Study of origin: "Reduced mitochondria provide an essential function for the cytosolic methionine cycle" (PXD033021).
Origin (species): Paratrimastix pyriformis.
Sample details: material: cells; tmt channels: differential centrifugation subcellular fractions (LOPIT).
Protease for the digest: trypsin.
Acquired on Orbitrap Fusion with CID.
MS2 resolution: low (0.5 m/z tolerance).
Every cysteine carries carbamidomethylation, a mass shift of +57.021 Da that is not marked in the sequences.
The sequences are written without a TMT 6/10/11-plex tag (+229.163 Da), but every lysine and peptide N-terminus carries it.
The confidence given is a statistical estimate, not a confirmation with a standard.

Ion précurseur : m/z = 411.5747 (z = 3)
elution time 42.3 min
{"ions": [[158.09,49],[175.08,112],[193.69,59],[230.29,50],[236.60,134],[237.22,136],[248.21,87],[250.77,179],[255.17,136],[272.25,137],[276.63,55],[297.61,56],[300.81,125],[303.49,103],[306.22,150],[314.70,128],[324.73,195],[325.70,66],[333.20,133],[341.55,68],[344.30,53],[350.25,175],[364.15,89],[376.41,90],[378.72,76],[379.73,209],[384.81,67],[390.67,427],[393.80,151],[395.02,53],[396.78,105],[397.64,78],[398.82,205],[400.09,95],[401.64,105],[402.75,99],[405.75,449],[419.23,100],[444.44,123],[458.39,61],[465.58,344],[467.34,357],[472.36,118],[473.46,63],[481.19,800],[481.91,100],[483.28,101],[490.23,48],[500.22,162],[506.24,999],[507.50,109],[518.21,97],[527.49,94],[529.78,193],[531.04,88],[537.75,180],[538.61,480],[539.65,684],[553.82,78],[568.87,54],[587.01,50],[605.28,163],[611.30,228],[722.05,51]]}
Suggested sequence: RNQVSFPR - 0.99
Elemental formula: C51[13C]4H90N17[15N]O14
Theoretical neutral mass: 1231.6988 Da
Mass error: +2.8 ppm
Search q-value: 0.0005
Source protein: Ribosomal protein L15 (PAPYR_7334, A0ABQ8UDB3)
Location: 193-200
Residues the ladder does not order: none
Annotated peaks: y1-NH3 = 158.09, y1 = 175.08, b1^2 = 193.69, b2^2 = 250.77, y2 = 272.25, y5^2 = 303.49, b3^2 = 314.70, b4^2 = 364.15, precursor-H2O^3 = 405.75, y3 = 419.23, a2 or b6-H2O^2 = 472.36, b6^2 = 481.19, b2-NH3 = 483.28, b2 = 500.22, y4 = 506.24, b7^2 = 529.78, y5 = 605.28, b3-NH3 = 611.30